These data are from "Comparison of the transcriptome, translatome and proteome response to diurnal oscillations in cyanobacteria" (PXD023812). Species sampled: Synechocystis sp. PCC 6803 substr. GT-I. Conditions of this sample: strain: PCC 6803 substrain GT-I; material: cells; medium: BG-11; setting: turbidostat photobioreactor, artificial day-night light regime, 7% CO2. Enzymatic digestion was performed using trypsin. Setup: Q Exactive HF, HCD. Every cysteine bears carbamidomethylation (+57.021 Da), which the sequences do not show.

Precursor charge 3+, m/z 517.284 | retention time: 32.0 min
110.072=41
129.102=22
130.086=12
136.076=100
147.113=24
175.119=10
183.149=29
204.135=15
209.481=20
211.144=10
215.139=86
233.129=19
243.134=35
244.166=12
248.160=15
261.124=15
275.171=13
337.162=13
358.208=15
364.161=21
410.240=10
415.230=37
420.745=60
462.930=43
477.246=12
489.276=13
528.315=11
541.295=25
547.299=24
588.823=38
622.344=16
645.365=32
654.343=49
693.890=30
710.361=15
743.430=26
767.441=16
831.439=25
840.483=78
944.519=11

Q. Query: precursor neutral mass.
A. Computed: 1548.830 Da. Method: (m/z − 1.00728) × 3.

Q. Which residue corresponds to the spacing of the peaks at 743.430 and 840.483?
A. Delta = 97.053; match: proline (P) (residue mass 97.053).

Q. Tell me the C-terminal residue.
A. Residue: lysine (K).

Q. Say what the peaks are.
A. y(1) +K 147.11, y(2) +T 248.16, y(7) 743.43, y(8) +P 840.48, y(8)^2 420.75, y(9)^2 +H 489.28, y(11)^2 +AQ 588.82, y(12)^2 +I 645.37, y(13)^2 +P 693.89, y(13)^3 462.93, b(2) +YP 261.12, b(6) 710.36, y(1)-18 129.10, y(1)-17 130.09, a(2) 233.13, internal PI-28 183.15, internal PI 211.14, internal AQH 337.16, internal PIAQ 410.24, internal PIAQH 547.30, imm. H 110.07, imm. Y 136.08

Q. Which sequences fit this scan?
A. {"YPIAQHPPLGEVTK": "99%"}
Likely interfering peptide: IEPEHIGM(+15.99)VIGPGGK (3+, m/z 517.27): y(2) 204.14, b(2) 243.13, y(4) 358.21, y(5) 415.23, y(6) 528.32, y(9) 831.44, y(10) 944.52